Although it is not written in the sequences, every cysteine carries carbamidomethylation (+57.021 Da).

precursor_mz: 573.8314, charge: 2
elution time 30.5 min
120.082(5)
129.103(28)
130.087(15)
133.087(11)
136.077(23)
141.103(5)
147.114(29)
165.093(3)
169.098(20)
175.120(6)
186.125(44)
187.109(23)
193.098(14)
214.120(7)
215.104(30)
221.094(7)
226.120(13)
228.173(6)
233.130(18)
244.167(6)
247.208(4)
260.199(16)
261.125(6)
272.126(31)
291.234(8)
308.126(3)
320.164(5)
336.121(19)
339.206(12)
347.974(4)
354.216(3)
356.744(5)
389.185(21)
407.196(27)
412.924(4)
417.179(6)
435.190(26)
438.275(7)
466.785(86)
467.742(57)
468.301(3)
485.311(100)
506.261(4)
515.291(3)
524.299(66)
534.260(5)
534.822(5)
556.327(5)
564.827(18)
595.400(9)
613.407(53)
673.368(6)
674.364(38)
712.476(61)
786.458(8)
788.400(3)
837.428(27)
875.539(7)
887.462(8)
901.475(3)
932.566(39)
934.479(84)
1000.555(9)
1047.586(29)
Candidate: VDGYVKPQIK
Match probability: 99%
Elemental formula: C53H87N13O15; Calculated monoisotopic mass: 1145.6445 Da; Neutral mass: 1145.648 Da
Fragment assignments:
  129.103 y1-H2O
  130.087 y1-NH3
  136.077 Y immonium
  147.114 y1
  187.109 a2
  193.098 GY-CO internal
  215.104 b2
  221.094 GY internal
  226.120 PQ internal
  228.173 VK internal
  260.199 y2
  272.126 b3
  320.164 GYV internal
  336.121 DGY internal
  339.206 PQI internal
  354.216 KPQ internal
  356.744 y6++
  407.196 a4
  417.179 b4-H2O
  435.190 b4
  438.275 y7++
  466.785 y8++
  485.311 y4
  506.261 a5
  515.291 y9-H2O++
  524.299 y9++
  534.260 b5
  564.827 p-H2O++
  613.407 y5
  712.476 y6
  875.539 y7
  887.462 b8
  932.566 y8
  1000.555 b9
  1047.586 y9

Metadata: The sample was sourced from Homo sapiens. Fragmented using HCD.